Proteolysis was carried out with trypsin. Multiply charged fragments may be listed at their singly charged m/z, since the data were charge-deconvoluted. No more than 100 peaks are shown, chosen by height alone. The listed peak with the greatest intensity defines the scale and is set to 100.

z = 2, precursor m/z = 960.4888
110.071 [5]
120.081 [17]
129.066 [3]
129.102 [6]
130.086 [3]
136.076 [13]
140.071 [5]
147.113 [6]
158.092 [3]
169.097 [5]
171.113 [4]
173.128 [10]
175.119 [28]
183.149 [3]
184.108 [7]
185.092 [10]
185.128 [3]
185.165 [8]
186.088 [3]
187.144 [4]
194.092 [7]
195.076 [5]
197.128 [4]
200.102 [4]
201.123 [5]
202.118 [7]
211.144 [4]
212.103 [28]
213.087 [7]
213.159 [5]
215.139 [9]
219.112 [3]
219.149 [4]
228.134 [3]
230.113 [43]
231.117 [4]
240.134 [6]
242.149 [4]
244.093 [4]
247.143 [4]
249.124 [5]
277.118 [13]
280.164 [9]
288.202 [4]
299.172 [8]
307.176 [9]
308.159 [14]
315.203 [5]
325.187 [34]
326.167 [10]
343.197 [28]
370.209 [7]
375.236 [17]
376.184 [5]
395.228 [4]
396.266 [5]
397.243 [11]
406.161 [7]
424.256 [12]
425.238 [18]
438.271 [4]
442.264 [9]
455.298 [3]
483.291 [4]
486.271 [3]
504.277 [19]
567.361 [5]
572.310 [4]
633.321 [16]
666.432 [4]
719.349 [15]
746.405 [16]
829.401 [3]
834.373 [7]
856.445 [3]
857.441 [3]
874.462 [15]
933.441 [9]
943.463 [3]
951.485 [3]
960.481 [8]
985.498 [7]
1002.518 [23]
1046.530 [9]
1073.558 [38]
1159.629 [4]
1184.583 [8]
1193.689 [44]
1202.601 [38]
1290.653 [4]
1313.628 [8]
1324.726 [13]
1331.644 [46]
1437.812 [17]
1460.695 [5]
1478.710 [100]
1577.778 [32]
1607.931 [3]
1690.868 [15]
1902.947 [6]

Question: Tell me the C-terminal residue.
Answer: Arginine, R.

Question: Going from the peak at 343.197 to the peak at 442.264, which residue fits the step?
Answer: Gap of 99.067 observed, consistent with residue mass 99.068 for valine (V).

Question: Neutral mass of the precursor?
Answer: Evaluating 2 × (m/z − 1.00728) gives 1918.963 Da.

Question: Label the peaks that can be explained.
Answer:
175.119 → y1+ +R
288.202 → y2+ +I
375.236 → y3+ +S
504.277 → y4+ +E
633.321 → y5+ +E
746.405 → y6+ +L
874.462 → y7+ +Q
1002.518 → y8+ +Q
1073.558 → y9+ +A
1202.601 → y10+ +E
1331.644 → y11+ +E
1478.710 → y12+ +F
1577.778 → y13+ +V
1690.868 → y14+ +L
230.113 → b2+ +QT
343.197 → b3+ +L
442.264 → b4+ +V
158.092 → y1-NH3+
486.271 → y4-H2O+
856.445 → y7-H2O+
857.441 → y7-NH3+
985.498 → y8-NH3+
1184.583 → y10-H2O+
1313.628 → y11-H2O+
1460.695 → y12-H2O+
212.103 → b2-H2O+
213.087 → b2-NH3+
325.187 → b3-H2O+
326.167 → b3-NH3+
424.256 → b4-H2O+
425.238 → b4-NH3+
572.310 → b5-NH3+
829.401 → b7-H2O+
202.118 → a2+
315.203 → a3+
951.485 → parent-H2O++
173.128 → int SI-CO
185.165 → int LV-CO
187.144 → int TL-CO
197.128 → int TL-H2O
200.102 → int AQ
201.123 → int SI
213.159 → int LV
215.139 → int TL
219.149 → int VF-CO
242.149 → int QL
247.143 → int VF
249.124 → int FE-CO
277.118 → int FE
370.209 → int QQL
376.184 → int VFE
406.161 → int FEE
120.081 → imm(F)
231.117 → b2+ isotope

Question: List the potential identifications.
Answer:
1. QTLVFEEAQQLEESIR | 99%